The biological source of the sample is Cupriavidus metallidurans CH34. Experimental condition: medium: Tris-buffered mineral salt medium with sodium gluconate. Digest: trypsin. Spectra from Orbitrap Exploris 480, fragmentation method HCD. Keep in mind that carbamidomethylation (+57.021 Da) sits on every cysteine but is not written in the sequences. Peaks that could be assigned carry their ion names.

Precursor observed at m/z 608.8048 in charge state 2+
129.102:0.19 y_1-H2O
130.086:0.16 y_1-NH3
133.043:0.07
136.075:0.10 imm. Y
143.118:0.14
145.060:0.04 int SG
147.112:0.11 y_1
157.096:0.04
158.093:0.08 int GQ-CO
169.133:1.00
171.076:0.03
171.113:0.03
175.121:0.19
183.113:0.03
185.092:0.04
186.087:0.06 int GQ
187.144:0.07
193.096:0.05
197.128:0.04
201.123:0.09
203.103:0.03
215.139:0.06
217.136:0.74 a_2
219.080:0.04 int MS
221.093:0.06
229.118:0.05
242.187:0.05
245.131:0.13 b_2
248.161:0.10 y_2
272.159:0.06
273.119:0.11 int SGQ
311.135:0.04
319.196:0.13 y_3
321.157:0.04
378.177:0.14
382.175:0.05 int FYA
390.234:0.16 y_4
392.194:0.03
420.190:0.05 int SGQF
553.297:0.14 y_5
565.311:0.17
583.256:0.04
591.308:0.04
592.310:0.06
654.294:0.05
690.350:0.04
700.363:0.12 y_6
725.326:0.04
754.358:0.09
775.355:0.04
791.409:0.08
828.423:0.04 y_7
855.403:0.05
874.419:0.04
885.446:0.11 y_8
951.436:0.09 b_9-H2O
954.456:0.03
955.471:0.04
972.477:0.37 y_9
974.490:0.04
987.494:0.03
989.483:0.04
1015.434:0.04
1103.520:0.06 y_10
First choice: LMSGQFYAATK, probability 99%
Modifications: none | Chemical formula: C55H85N13O16S | Calculated mass: 1215.5958 Da | Bonds covered: 10 of 10 | Source protein: 1-deoxy-D-xylulose-5-phosphate synthase (dxs, Q1LK34) | Taxon: Cupriavidus metallidurans | Measured neutral mass: 1215.595 Da